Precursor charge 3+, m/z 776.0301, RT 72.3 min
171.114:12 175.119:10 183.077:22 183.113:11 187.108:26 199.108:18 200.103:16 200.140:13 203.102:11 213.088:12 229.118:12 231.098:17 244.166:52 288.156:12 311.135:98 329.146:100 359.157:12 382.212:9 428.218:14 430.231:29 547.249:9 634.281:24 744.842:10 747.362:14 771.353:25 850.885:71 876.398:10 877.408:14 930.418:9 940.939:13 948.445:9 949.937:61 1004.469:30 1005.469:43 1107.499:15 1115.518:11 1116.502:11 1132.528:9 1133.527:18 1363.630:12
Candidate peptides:
#1 EAQVPTPDTGTDQSKPEN[+0.9840]GEPK [0.85]
Modified residues: deamidation on N18 | Molecular formula: C96H152N26O41 | Matched intensity: 63% | Cleavages seen: 8 of 21 | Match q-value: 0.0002 | Precursor neutral mass: 2325.068 Da
Fragment matches:
171.114 12 int(PT-CO)
175.119 10 unassigned
183.077 22 b2-H2O+
183.113 11 unassigned
187.108 26 y3++
199.108 18 int(PT)
200.103 16 int(AQ)
200.140 13 unassigned
203.102 11 unassigned
213.088 12 int(PD)
229.118 12 unassigned
231.098 17 unassigned
244.166 52 y2+
288.156 12 unassigned
311.135 98 b3-H2O+
329.146 100 b3+
359.157 12 unassigned
382.212 9 unassigned
428.218 14 b4+
430.231 29 y4+
547.249 9 unassigned
634.281 24 unassigned
744.842 10 y14++
747.362 14 unassigned
771.353 25 y7+
850.885 71 y16++
876.398 10 unassigned
877.408 14 unassigned
930.418 9 unassigned
940.939 13 y18-H2O++
948.445 9 unassigned
949.937 61 y18++
1004.469 30 unassigned
1005.469 43 unassigned
1107.499 15 unassigned
1115.518 11 unassigned
1116.502 11 unassigned
1132.528 9 unassigned
1133.527 18 unassigned
1363.630 12 unassigned

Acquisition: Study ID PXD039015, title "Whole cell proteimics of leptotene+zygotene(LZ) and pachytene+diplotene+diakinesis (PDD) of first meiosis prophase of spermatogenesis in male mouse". The analysed material came from Mus musculus. The sample was digested using trypsin. Recorded with HCD fragmentation (instrument: Q Exactive Plus).